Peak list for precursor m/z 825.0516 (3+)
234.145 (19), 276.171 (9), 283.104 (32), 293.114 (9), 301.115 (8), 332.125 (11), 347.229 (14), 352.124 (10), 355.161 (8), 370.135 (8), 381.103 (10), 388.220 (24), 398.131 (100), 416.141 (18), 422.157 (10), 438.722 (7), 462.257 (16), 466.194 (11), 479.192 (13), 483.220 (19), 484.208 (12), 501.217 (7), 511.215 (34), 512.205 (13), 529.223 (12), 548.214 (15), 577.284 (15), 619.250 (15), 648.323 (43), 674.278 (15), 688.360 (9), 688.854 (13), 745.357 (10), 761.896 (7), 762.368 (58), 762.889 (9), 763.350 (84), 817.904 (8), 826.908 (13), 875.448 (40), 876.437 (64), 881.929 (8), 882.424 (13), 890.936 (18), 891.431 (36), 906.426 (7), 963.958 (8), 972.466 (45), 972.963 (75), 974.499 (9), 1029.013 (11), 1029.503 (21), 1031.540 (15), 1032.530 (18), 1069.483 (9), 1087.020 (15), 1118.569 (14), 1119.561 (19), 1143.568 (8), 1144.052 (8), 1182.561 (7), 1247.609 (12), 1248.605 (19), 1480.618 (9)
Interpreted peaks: 234.145 y2 | 276.171 int FK | 283.104 b3-H2O | 293.114 int YE | 301.115 b3 | 347.229 y3 | 398.131 b4-H2O | 416.141 b4 | 422.157 int YEE | 438.722 y8²⁺ | 462.257 y4 | 511.215 b5-H2O | 512.205 b5-NH3 | 529.223 b5 | 577.284 y5 | 648.323 y6 | 674.278 b6-H2O | 688.854 y13²⁺ | 763.350 y7 | 817.904 y15-H2O²⁺ | 826.908 y15²⁺ | 876.437 y8 | 882.424 y16-H2O²⁺ | 891.431 y16²⁺ | 963.958 y17-H2O²⁺ | 972.963 y17²⁺ | 1029.503 y18²⁺ | 1032.530 y10 | 1087.020 y19²⁺ | 1119.561 y11 | 1144.052 y20²⁺ | 1248.605 y12 | 1480.618 b13-H2O
Potential peptides:
- EGNDLYEEFKESGVIN(+0.98)ADDLSK [fairly confident, 95%]
Formula: C106H161N25O43 | Calculated monoisotopic mass: 2472.1180 Da | Precursor mass error: +6.0 ppm | Share of listed intensity explained: 64% | Bonds covered: 17 of 21 | Precursor neutral mass: 2472.133 Da | Order taken from the database: E1-G2, E8-F9, G13-V14, S21-K22

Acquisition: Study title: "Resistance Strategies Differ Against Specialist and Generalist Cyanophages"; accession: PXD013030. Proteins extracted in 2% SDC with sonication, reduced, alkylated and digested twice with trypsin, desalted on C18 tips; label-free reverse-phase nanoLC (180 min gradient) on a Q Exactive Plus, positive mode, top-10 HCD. Recorded for this sample: organism: Synechococcus; treatment: cyanophage infection. The protease here was trypsin. Fragmentation by HCD.